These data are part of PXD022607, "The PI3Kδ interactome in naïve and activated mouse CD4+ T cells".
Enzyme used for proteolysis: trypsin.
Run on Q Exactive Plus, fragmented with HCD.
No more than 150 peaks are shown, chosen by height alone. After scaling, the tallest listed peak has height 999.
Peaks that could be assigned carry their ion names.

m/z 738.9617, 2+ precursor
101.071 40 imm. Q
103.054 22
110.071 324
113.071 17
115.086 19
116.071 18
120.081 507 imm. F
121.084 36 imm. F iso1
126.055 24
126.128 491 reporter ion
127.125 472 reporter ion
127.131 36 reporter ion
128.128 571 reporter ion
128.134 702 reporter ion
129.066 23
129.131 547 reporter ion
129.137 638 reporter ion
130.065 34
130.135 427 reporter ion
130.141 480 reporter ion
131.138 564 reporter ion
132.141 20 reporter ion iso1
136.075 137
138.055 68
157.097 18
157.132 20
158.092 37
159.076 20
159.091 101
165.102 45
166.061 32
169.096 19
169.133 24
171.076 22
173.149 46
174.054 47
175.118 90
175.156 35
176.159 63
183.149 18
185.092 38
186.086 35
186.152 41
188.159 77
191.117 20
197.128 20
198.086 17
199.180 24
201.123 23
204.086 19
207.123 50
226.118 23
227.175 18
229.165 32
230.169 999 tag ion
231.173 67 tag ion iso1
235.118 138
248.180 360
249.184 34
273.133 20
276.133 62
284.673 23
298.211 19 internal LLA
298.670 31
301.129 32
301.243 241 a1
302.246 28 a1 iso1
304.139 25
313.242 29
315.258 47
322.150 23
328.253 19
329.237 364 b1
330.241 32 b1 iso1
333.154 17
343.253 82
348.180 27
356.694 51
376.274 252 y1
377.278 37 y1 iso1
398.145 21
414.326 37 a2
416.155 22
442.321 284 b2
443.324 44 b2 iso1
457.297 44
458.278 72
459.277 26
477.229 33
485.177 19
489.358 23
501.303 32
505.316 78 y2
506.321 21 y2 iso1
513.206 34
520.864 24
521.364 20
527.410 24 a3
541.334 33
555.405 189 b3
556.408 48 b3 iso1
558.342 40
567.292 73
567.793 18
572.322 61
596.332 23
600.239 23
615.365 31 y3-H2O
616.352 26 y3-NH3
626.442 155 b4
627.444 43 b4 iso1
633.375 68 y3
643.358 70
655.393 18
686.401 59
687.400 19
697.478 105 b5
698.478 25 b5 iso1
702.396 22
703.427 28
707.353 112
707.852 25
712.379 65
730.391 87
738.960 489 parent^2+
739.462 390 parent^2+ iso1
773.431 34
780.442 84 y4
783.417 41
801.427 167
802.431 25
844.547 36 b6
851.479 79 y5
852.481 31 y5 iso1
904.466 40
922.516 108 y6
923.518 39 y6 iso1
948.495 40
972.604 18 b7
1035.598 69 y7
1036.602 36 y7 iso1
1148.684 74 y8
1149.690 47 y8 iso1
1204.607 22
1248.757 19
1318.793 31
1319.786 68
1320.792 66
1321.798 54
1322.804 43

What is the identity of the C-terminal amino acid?
K, that is, lysine.

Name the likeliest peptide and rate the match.
[TMT6plex]-VLLAAFQEK[TMT6plex] (confidence 0.99)

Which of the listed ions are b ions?
b1, b2, b3, b4, b5, b6 and b7.

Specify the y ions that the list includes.
y1, y2, y3, y4, y5, y6, y7 and y8.